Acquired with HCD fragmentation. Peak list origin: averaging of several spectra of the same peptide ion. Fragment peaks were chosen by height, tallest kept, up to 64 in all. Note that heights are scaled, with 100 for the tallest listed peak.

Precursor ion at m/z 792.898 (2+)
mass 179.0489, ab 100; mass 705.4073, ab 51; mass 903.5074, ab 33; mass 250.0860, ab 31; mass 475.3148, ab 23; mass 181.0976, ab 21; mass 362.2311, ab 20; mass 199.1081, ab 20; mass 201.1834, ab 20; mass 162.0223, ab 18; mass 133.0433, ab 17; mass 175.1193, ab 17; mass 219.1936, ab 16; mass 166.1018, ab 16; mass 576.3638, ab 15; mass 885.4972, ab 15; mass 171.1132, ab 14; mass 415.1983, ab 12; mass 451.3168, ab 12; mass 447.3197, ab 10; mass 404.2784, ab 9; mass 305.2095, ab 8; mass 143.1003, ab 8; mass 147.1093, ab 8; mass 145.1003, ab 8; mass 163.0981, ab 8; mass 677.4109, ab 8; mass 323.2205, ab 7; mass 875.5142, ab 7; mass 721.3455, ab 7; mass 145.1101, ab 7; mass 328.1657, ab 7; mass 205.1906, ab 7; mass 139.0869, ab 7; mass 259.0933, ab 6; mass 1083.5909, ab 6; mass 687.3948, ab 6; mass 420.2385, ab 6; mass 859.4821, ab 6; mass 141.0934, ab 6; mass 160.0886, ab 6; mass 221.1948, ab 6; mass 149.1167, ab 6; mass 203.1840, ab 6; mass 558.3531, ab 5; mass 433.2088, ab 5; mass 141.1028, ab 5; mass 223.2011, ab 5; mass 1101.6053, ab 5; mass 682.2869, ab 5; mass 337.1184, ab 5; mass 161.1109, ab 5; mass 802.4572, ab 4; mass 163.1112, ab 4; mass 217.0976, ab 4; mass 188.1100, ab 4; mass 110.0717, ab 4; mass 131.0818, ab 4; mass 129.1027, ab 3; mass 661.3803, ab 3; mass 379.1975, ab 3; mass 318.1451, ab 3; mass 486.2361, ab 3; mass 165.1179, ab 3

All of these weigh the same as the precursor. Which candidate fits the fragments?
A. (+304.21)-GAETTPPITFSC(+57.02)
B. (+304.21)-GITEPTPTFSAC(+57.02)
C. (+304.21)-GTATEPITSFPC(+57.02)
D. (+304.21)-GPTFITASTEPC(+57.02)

B, that is, (+304.21)-GITEPTPTFSAC(+57.02). b and y ion matches: 2 for A, 11 for B, 2 for C and 2 for D.

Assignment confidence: 99%
Fragment annotation:
179.0489,y(1)
250.0860,y(2)
337.1184,y(3)
682.2869,y(6)
362.2311,b(1)
475.3148,b(2)
576.3638,b(3)
705.4073,b(4)
802.4572,b(5)
903.5074,b(6)
1101.6053,b(8)
558.3531,b(3)-H2O
687.3948,b(4)-H2O
885.4972,b(6)-H2O
1083.5909,b(8)-H2O
447.3197,a(2)
677.4109,a(4)
875.5142,a(6)
171.1132,int. PT-CO
181.0976,int. PT-H2O
199.1081,int. PT
433.2088,int. PTFS
133.0433,imm C(cam)
305.2095,whole tag